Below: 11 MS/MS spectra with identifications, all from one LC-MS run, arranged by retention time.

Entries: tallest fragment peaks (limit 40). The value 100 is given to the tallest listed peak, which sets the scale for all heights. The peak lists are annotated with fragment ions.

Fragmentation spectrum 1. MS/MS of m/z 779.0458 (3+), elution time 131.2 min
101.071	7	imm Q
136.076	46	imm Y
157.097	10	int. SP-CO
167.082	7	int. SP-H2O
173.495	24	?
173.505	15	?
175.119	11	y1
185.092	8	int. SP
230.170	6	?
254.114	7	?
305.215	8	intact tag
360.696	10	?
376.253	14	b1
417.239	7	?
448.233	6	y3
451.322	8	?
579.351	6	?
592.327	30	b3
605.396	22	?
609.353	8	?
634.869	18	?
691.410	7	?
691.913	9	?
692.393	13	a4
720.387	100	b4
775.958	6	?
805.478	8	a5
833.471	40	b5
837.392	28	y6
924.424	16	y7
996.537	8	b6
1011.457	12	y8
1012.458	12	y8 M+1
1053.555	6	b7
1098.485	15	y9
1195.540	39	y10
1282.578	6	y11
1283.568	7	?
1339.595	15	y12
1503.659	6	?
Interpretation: [TMTpro]-ASEQIYGSPSSSPYEC[Carbamidomethyl]LR
Confidence: confident
Taxon: Mus musculus
Neutral mass: 2334.116 Da

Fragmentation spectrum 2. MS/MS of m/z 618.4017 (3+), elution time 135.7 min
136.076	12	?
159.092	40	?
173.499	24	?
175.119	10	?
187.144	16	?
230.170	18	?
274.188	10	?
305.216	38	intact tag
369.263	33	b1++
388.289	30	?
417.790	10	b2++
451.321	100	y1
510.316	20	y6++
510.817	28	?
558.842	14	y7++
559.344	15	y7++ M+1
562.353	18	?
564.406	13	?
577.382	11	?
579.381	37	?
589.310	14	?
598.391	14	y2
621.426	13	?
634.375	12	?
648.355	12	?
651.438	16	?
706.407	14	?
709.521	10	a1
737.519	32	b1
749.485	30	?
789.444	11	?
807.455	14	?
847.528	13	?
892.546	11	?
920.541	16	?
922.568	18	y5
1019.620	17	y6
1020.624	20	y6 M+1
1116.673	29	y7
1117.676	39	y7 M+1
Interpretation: [TMTpro]-K[TMTpro]PPPNLFK[TMTpro]
Confidence: confident
Neutral mass: 1852.183 Da

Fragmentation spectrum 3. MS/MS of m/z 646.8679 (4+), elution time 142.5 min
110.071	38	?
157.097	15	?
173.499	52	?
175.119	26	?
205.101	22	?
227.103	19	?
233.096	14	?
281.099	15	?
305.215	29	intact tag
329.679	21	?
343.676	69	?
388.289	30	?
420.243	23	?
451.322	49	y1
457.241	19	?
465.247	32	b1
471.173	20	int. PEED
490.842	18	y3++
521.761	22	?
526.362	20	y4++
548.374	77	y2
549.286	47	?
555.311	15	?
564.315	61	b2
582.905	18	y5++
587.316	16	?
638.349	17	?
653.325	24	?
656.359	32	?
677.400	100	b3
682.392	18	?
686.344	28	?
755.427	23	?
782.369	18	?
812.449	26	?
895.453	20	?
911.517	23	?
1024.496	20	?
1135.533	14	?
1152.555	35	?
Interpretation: [TMTpro]-C[Carbamidomethyl]VLPEEDSGELAK[TMTpro]PK[TMTpro]
Confidence: confident
Taxon: Mus musculus
Neutral mass: 2583.442 Da

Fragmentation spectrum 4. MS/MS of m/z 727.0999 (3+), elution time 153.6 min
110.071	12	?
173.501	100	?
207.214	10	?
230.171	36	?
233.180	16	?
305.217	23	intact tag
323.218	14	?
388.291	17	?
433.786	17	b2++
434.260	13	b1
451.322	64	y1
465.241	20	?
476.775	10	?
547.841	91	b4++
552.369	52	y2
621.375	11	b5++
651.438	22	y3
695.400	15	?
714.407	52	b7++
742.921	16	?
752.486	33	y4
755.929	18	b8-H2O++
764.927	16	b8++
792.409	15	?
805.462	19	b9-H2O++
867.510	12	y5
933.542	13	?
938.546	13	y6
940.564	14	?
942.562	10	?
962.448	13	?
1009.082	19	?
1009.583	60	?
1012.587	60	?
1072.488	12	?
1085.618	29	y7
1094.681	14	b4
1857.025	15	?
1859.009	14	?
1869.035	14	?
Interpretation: [TMTpro]-EK[TMTpro]IDFADTVTK[TMTpro]
Confidence: confident
Taxon: Mus musculus
Neutral mass: 2178.278 Da

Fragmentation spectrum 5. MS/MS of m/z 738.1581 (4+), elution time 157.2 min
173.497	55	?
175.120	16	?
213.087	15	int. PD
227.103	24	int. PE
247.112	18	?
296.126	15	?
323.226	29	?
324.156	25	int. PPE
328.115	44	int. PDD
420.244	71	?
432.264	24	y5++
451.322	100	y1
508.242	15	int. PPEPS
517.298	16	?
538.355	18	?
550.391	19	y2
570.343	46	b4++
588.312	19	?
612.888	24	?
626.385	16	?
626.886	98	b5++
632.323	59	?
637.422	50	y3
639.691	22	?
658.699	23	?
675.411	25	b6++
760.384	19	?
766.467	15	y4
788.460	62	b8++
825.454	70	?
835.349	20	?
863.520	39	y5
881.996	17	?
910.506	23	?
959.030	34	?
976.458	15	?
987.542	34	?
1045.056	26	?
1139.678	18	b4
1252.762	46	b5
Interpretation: [TMTpro]-K[TMTpro]LEC[Carbamidomethyl]LPPEPSPDDPESVK[TMTpro]
Confidence: confident
Taxon: Mus musculus
Neutral mass: 2948.603 Da

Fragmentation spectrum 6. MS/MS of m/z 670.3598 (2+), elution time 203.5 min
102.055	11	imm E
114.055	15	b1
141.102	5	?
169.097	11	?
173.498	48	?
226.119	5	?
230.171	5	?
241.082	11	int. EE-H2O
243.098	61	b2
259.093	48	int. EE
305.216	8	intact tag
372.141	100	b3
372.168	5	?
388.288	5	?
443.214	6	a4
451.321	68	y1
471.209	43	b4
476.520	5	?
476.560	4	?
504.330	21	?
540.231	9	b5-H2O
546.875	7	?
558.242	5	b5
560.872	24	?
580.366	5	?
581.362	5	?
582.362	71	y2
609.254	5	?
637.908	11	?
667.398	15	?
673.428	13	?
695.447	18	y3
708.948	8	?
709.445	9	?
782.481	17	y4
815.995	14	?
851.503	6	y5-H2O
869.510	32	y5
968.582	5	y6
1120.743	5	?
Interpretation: [Acetyl]-AEEVSSLMK[TMTpro]
Confidence: confident
Taxon: Mus musculus
Neutral mass: 1338.705 Da

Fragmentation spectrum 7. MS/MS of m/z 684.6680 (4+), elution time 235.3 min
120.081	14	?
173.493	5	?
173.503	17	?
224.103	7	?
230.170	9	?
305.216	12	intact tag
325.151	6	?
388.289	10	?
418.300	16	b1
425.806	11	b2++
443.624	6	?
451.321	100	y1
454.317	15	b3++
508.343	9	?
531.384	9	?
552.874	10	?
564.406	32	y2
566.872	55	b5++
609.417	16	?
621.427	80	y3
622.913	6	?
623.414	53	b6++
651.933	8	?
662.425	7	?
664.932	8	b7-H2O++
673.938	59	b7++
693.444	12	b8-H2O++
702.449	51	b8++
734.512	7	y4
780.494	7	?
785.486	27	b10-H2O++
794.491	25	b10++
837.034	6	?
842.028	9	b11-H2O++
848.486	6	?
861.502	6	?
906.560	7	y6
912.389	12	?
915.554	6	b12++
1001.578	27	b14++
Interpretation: [TMTpro]-LK[TMTpro]GPQITGPSLEGDLGLK[TMTpro]
Confidence: confident
Taxon: Mus musculus
Neutral mass: 2734.643 Da

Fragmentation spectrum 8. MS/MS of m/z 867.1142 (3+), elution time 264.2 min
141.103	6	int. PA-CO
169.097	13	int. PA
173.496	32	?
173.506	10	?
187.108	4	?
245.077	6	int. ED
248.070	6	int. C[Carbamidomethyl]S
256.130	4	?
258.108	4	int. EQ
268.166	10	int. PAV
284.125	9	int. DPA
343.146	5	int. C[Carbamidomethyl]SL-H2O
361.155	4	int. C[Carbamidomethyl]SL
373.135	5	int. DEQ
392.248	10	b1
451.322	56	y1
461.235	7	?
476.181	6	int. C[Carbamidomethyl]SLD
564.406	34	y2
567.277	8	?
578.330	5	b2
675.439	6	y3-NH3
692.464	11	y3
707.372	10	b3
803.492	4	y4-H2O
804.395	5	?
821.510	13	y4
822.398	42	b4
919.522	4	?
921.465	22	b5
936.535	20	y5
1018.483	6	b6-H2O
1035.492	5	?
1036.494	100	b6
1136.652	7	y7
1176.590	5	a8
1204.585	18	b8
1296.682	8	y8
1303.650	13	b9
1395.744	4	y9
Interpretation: [TMTpro]-SWEDVDPAVC[Carbamidomethyl]SLDEQLK[TMTpro]
Confidence: confident
Taxon: Mus musculus
Neutral mass: 2598.321 Da

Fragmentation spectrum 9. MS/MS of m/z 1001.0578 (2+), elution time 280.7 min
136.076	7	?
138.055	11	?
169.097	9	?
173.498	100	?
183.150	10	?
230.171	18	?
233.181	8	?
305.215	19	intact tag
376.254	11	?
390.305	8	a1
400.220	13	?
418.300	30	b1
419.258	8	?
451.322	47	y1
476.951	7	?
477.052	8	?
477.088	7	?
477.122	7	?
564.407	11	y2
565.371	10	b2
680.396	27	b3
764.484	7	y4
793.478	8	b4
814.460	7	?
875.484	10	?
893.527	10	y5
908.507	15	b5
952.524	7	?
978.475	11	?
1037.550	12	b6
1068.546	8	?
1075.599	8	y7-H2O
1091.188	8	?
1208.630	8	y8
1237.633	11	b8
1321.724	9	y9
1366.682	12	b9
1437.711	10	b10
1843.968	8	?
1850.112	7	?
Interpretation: [TMTpro]-IFDIDEAEEAIK[TMTpro]
Confidence: confident
Taxon: Mus musculus
Neutral mass: 2000.101 Da

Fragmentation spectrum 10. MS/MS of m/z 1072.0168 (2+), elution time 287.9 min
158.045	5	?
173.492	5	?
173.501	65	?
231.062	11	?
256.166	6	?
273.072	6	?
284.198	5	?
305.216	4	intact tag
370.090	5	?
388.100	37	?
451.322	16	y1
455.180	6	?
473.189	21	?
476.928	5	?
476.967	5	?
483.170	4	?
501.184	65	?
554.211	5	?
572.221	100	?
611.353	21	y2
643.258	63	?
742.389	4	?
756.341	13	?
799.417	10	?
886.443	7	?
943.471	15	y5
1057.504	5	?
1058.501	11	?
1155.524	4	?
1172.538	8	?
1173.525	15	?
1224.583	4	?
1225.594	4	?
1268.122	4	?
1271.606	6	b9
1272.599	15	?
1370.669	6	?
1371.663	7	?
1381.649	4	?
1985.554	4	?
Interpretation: [TMTpro]-DHAEC[Carbamidomethyl]PVSAC[Carbamidomethyl]TC[Carbamidomethyl]K[TMTpro]
Confidence: probable
Taxon: Mus musculus
Neutral mass: 2142.019 Da

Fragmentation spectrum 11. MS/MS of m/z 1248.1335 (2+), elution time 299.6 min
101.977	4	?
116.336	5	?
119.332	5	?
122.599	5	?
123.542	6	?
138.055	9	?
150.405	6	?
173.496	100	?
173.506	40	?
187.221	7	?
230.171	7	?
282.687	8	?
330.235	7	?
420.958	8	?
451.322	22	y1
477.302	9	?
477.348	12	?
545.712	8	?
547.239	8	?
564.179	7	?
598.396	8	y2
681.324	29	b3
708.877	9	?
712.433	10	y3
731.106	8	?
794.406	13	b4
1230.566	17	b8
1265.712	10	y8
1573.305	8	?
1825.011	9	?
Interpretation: [TMTpro]-TC[Carbamidomethyl]DISFSDPDDLLNFK[TMTpro]
Confidence: probable
Taxon: Mus musculus
Neutral mass: 2494.252 Da

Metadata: The sample was sourced from Mus musculus. The study tests whether the microbial metabolite imidazole propionate (ImP) drives atherosclerosis through the imidazoline-1 receptor in myeloid cells. Mouse bone marrow-derived macrophages and embryonic fibroblasts were treated in vitro with or without ImP (10 µM), with or without the receptor antagonist AGN192403, for 3 h, then analysed by proteomics and phosphoproteomics. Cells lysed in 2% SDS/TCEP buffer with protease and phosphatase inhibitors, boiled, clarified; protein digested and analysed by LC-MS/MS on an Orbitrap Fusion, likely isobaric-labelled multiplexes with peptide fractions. The digest was prepared with trypsin. Acquisition: HCD on Orbitrap Fusion.